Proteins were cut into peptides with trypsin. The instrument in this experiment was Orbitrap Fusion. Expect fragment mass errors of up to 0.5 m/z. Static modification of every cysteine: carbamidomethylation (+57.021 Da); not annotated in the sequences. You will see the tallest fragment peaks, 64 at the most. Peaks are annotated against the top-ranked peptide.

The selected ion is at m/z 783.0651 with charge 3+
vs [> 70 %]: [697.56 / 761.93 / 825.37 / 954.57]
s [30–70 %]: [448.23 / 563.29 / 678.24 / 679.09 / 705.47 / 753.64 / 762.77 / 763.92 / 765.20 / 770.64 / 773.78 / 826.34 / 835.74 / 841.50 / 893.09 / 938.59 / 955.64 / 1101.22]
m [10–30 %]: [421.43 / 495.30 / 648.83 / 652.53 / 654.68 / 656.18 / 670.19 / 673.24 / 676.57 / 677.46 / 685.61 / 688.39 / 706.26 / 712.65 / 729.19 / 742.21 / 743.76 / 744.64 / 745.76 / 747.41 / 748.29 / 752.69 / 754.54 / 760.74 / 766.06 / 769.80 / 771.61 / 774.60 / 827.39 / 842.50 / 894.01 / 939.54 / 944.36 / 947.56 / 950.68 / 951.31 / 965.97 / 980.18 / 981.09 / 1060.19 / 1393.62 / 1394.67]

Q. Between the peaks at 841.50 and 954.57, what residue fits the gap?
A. gap=113.07; residue=leucine or isoleucine (L/I); residue mass=113.08

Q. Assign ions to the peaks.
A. 448.23 is y4, 563.29 is y5, 678.24 is y6, 825.37 is y7, 938.59 is y8, 648.83 is y12²⁺, 1393.62 is y13, 697.56 is y13²⁺, 841.50 is b7, 421.43 is b7²⁺, 954.57 is b8, 670.19 is b12²⁺, 705.47 is b13²⁺, 761.93 is b14²⁺, 835.74 is b15²⁺, 893.09 is b16²⁺, 950.68 is b17²⁺, 1101.22 is b20²⁺, 688.39 is y13-H2O²⁺, 826.34 is y7 13C, 842.50 is b7 13C, 939.54 is y8 13C, 955.64 is b8 13C, 1394.67 is y13 13C

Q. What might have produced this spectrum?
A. RDEDLLVLPTDAALFDDPGFK
Certainty: firm

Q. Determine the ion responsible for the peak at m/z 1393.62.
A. What appears at m/z 1393.62 is y13, namely the last 13 residues (PTDAALFDDPGFK), charge 1+.